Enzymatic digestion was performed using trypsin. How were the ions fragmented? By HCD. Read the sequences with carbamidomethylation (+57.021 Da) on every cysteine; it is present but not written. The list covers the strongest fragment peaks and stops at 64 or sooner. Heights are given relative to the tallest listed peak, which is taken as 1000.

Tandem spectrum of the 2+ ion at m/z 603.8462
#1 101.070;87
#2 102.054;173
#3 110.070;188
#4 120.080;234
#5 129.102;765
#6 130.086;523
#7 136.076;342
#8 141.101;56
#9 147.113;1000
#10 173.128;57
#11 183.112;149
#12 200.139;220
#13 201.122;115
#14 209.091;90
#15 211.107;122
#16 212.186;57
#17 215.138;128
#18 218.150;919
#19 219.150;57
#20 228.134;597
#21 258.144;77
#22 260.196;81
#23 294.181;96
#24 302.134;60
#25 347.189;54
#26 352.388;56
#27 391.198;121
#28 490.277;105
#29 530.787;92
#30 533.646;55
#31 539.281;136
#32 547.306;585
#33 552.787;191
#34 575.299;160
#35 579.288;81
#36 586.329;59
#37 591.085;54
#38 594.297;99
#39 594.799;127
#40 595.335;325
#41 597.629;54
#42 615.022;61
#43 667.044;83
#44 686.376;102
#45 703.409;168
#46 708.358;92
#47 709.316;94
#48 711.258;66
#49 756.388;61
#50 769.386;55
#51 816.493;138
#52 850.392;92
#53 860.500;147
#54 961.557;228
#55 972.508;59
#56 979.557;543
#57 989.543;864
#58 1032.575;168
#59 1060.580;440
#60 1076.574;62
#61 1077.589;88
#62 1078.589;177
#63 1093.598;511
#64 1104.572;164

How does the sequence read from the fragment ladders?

Taking the precursor at m/z 603.8462 with its charge of 2+, we get a neutral mass of 1205.678 Da.

y ions in order from the C-terminus, measured from water plus a proton (19.018):
y1 147.113: +128.095 = K
y2 218.150: +71.037 = A
y3 347.189: +129.039 = E
y5 547.306: +200.117 = a gap, perhaps L/I + S, or T + V
y6 703.409: +156.103 = R
y7 816.493: +113.084 = L/I
y8 979.557: +163.064 = Y
y9 1093.598: +114.041 = N
The last y ion falls 113.09 short of MH+, which corresponds to L/I

b series from the N-terminal end, starting value H+ (1.007):
b2 228.134: +227.127 = a gap, perhaps A + R, or L/I + N, or Q + V
b3 391.198: +163.064 = Y
b(n) 860.500: +469.302 = an open gap
b(n) 989.543: +129.043 = E
b(n) 1060.580: +71.037 = A
Subtract the last b ion from the whole peptide (MH+, less water): 128.09 = K

What the steps support is LNYLR{200.117}EAK; they leave the rest open. Any L could be I.

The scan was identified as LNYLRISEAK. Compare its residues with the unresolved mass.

200.117 = IS (calculated 200.116)
Calculated mass 1205.677 Da; observed 1205.678 Da.

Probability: 0.99
Annotated peaks: 147.113 y1 | 218.150 y2 | 347.189 y3 | 547.306 y5 | 703.409 y6 | 816.493 y7 | 979.557 y8 | 490.277 y8++ | 1093.598 y9 | 228.134 b2 | 391.198 b3 | 860.500 b7 | 989.543 b8 | 1060.580 b9 | 530.787 b9++ | 129.102 y1-H2O | 130.086 y1-NH3 | 201.122 y2-NH3 | 686.376 y6-NH3 | 961.557 y8-H2O | 1076.574 y9-NH3 | 211.107 b2-NH3 | 972.508 b8-NH3 | 200.139 a2 | 1032.575 a9 | 595.335 p-NH3++ | 102.054 imm. E | 136.076 imm. Y